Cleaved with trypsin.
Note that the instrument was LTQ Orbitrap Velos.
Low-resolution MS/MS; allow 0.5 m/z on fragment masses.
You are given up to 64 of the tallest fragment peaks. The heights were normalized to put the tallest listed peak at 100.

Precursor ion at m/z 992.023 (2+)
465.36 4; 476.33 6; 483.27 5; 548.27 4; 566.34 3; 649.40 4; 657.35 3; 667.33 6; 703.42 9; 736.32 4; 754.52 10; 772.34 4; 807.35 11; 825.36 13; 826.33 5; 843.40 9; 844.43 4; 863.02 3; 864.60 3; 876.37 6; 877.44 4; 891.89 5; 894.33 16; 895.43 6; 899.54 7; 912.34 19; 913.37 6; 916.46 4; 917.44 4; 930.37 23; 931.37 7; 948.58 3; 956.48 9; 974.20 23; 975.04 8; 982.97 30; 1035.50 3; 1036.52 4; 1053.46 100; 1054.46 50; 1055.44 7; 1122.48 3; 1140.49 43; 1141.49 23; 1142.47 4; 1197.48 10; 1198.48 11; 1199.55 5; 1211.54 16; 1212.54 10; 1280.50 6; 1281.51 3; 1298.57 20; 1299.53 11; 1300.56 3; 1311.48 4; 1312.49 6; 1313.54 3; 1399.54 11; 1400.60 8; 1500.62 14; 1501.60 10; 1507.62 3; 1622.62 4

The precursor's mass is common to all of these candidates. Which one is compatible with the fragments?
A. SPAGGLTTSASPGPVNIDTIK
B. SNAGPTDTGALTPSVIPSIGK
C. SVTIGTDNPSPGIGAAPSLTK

SPAGGLTTSASPGPVNIDTIK (A).

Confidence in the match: 0.99
Assigned peaks: 483.27 b6; 657.35 a8; 667.33 b8-H2O; 703.42 y6; 772.34 b9; 807.35 y16^2; 825.36 b10-H2O; 826.33 b10-H2O iso1; 843.40 b10; 844.43 b10 iso1; 864.60 y18^2; 899.54 y8; 912.34 b11-H2O; 913.37 b11-H2O iso1; 930.37 b11; 931.37 b11 iso1; 948.58 y20^2; 956.48 y9; 982.97 parent-H2O^2; 1035.50 y10-H2O; 1036.52 y10-NH3; 1053.46 y10; 1054.46 y10 iso1; 1122.48 y11-H2O; 1140.49 y11; 1141.49 y11 iso1; 1211.54 y12; 1212.54 y12 iso1; 1280.50 b15; 1298.57 y13; 1299.53 y13 iso1; 1399.54 y14; 1400.60 y14 iso1; 1500.62 y15; 1501.60 y15 iso1; 1507.62 b17; 1622.62 b18